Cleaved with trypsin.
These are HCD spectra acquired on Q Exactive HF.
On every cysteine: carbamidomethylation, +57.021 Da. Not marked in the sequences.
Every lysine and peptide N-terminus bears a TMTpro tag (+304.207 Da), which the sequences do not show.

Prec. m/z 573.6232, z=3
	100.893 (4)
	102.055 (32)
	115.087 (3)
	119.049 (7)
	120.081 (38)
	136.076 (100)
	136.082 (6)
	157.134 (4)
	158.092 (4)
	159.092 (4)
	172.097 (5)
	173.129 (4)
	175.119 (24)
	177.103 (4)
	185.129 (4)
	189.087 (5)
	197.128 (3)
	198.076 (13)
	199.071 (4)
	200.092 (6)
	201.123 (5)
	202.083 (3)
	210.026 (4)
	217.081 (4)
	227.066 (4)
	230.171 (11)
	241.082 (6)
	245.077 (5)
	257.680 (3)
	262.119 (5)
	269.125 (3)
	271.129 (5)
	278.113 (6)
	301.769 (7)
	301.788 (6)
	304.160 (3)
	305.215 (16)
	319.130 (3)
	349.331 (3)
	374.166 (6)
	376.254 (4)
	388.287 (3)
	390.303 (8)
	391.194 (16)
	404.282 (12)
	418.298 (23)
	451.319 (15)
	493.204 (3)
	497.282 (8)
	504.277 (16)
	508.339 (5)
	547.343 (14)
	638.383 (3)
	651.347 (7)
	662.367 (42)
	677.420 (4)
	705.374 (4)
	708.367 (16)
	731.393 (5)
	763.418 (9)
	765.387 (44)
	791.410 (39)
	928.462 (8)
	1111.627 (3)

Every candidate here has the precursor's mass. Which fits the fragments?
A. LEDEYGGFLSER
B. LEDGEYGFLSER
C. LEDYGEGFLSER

A

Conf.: 99%
Fragment assignments: 136.076 -> imm. Y | 765.387 -> y7 | 662.367 -> b3 | 791.410 -> b4 | 120.081 -> imm. F | 102.055 -> imm. E | 175.119 -> y1 | 418.298 -> b1 | 391.194 -> y3 | 305.215 -> whole tag | 708.367 -> y6 | 504.277 -> y4 | 547.343 -> b2 | 763.418 -> a4 | 390.303 -> a1 | 651.347 -> y5 | 374.166 -> y3-NH3 | 278.113 -> internal YGG | 262.119 -> internal GGF | 245.077 -> internal ED | 201.123 -> internal LS | 189.087 -> internal SE-CO | 158.092 -> y1-NH3 | 199.071 -> internal SE-H2O | 173.129 -> internal LS-CO | 217.081 -> internal SE | 227.066 -> internal ED-H2O | 304.160 -> y2